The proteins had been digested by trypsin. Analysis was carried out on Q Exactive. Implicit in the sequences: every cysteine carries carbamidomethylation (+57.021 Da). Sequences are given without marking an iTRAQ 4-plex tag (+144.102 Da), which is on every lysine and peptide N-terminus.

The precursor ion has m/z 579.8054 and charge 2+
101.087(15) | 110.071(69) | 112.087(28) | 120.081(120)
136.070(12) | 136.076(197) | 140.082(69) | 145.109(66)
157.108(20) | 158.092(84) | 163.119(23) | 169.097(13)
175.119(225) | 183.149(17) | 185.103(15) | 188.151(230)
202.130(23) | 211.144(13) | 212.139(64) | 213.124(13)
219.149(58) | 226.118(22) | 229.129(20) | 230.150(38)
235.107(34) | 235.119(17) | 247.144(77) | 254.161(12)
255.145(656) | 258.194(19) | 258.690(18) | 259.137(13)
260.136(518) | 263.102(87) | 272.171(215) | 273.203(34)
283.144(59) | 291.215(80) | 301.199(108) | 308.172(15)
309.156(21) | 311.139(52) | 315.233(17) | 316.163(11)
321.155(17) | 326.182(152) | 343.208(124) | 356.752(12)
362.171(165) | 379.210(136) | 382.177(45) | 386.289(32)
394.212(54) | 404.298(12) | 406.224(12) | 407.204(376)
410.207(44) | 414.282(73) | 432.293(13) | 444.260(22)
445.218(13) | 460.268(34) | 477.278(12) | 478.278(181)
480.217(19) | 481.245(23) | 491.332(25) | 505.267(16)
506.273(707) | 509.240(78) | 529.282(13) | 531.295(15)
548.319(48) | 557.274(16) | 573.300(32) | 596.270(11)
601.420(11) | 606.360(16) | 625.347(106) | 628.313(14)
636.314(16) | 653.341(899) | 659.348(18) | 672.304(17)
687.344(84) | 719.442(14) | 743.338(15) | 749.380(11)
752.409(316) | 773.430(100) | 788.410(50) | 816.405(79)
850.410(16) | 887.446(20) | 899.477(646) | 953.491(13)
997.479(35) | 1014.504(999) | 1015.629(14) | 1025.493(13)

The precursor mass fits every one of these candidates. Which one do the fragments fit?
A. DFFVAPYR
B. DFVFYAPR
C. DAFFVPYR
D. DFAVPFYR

B; DFVFYAPR. Matching b and y ions: 7 for A, 11 for B, 3 for C and 5 for D.

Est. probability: 99%
Ion assignments: b4 at 653.341 | b3 at 506.273 | y2-NH3 at 255.145 | y7 at 899.477 | b1 at 260.136 | b2 at 407.204 | y6 at 752.409 | y1 at 175.119 | y2 at 272.171 | Imm-Y at 136.076 | a3 at 478.278 | y3-NH3 at 326.182 | a2 at 379.210 | y3 at 343.208 | Imm-F at 120.081 | a4 at 625.347 | y1-NH3 at 158.092 | b5 at 816.405 | internal FV at 247.144 | whole tag at 145.109 | internal FY-CO at 283.144 | internal FV-CO at 219.149 | internal FVF at 394.212 | internal FY at 311.139 | a5 at 788.410 | internal FYA at 382.177 | internal VFY at 410.207 | internal YA at 235.107 | Imm-R-NH3 at 112.087 | internal VFYA at 481.245 | b6 at 887.446 | y1-H2O at 157.108 | internal FVFY at 557.274 | y5-NH3 at 636.314 | internal AP at 169.097 | y2-H2O at 254.161